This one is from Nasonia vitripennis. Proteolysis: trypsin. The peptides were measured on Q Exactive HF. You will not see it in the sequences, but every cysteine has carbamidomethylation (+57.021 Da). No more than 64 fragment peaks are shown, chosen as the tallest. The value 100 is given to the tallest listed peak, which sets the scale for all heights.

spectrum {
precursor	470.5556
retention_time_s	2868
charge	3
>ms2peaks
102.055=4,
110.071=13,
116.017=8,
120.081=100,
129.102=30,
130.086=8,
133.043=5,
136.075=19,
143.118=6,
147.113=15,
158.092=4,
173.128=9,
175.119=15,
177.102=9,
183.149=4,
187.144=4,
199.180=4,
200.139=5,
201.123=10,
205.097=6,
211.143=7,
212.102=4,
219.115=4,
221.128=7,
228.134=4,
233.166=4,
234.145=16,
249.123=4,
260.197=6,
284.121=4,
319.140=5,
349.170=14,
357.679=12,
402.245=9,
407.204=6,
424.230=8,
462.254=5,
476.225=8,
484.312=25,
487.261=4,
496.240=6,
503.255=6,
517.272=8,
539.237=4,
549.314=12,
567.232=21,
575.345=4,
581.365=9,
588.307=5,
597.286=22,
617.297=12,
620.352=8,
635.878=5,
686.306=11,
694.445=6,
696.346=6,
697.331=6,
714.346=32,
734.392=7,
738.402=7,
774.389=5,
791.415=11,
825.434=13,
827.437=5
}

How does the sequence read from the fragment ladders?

At charge 3+, a precursor m/z of 470.5556 gives a neutral mass of 1408.645 Da.

Stepping through the y ions from the C-terminus, beginning from water plus a proton (19.018):
y1 147.113: +128.095 = K
y2 234.145: +87.032 = S
y3 349.170: +115.025 = D
y4 496.240: +147.070 = F
y5 597.286: +101.046 = T
y6 696.346: +99.060 = V
What is left from the last y ion to MH+: 713.31 = a gap that this step does not resolve

b series, read from the N-terminus, beginning at a proton (1.007):
b(n) 407.204: +406.197 = a gap that this step does not resolve
b(n) 567.232: +160.028 = C(+57.02)

From b 567.232, y 696.346 and the neutral mass: 147.08 = F

Sequence with mass gaps: (406.197 Da)CFVTFDSK.

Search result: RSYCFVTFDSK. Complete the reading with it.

RSY weighs 406.196, for the gap of 406.197.
Whole peptide: calculated 1408.645 Da, measured 1408.645.

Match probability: 99%
Annotated peaks: imm. F 120.081, y1-H2O 129.102, y5 597.286, b4 567.232, imm. Y 136.075, y2 234.145, y1 147.113, y3 349.170, y1-NH3 130.086, y4 496.240, b3 407.204, y6 696.346, imm. C(cam) 133.043, a4 539.237, b4 2+ 284.121
Probably co-isolated: FGNAFLNR, 2+, precursor 469.75. Ions: y1 175.119, b2 205.097, b3 319.140, y3 402.245, y4 549.314, y5 620.352, y6 734.392, y7 791.415